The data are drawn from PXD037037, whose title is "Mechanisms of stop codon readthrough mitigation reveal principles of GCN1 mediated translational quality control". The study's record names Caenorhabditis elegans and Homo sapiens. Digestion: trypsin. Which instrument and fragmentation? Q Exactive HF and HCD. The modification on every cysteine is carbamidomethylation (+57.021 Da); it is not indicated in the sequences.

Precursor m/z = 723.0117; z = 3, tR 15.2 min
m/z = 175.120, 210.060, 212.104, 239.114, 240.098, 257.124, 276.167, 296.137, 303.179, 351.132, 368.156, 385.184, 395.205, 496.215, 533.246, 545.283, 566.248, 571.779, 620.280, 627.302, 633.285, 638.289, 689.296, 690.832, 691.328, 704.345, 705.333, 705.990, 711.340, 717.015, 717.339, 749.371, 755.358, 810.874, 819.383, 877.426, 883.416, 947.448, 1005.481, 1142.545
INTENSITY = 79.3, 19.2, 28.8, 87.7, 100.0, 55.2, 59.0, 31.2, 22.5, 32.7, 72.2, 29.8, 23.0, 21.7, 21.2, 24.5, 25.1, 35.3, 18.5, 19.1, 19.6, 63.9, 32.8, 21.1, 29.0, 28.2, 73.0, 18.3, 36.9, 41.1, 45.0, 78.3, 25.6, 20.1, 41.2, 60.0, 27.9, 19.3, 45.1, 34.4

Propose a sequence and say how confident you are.
QQQQQQQQHQQGFNQQR 0.99

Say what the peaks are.
* 175.12 = y1+
* 239.11 = b2-H2O+
* 240.10 = b2-NH3+
* 257.12 = b2+
* 303.18 = y2+
* 368.16 = b3-NH3+
* 385.18 = b3+
* 496.22 = b4-NH3+
* 545.28 = y4+
* 571.78 = y9++
* 627.30 = y10-NH3++
* 691.33 = y11-NH3++
* 717.02 = precursor-H2O+++
* 717.34 = precursor-NH3+++
* 749.37 = y6+
* 755.36 = y12-NH3++
* 819.38 = y13-NH3++
* 877.43 = y7+
* 883.42 = y14-NH3++
* 947.45 = y15-NH3++
* 1005.48 = y8+
* 1142.55 = y9+

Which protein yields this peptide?
Prion-like-(Q/N-rich)-domain-bearing protein (pqn-70, Q7JLH5, Caenorhabditis elegans), residues 204 to 220.

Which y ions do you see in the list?
y1, y2, y4, y6, y7, y8 and y9.

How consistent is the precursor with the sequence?
Using the theoretical m/z of 723.0094, one obtains an error of +3.2 ppm.